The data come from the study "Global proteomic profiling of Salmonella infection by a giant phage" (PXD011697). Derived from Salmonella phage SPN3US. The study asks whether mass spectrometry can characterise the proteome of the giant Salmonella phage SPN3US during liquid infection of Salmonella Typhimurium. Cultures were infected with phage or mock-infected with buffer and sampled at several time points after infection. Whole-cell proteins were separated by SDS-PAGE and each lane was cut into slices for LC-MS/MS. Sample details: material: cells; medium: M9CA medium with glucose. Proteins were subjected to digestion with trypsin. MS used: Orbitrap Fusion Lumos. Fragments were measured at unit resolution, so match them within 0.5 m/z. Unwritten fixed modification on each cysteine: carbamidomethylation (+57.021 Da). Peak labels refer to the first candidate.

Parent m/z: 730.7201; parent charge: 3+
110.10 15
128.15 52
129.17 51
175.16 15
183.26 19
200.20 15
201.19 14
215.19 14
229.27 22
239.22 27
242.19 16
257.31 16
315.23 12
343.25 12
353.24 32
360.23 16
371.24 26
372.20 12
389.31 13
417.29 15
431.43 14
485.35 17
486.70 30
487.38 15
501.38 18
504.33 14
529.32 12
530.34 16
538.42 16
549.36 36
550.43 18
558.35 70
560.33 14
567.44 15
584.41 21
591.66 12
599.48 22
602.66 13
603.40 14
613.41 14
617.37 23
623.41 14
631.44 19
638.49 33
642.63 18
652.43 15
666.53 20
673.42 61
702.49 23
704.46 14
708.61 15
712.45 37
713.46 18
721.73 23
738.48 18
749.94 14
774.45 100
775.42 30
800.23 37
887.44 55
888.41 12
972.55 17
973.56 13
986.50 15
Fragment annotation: 175.16 y1, 242.19 b2, 371.24 b3-H2O, 389.31 b3, 501.38 y5, 504.33 b4, 529.32 b10-H2O^2+, 538.42 b10^2+, 549.36 y11-H2O^2+, 558.35 y6, 652.43 b12^2+, 673.42 y7, 704.46 b6, 708.61 y14^2+, 774.45 y8, 800.23 y16^2+, 887.44 y9, 888.41 y9 iso1, 986.50 y10
Likeliest peptide: KLM[Oxidation]DSIAKGDEVLTN[Deamidated]GGLVGR
Conf.: secure, 99%
Modified residues: oxidation on M3 and deamidation on N15; Calculated mass: 2189.1362 Da; Precursor error: +1.0 ppm; Backbone bonds with an ion: 14 of 20; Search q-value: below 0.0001; Measured neutral mass: 2189.138 Da; Residues whose order the peaks leave open: K1-L2, K8-D10, G17-G20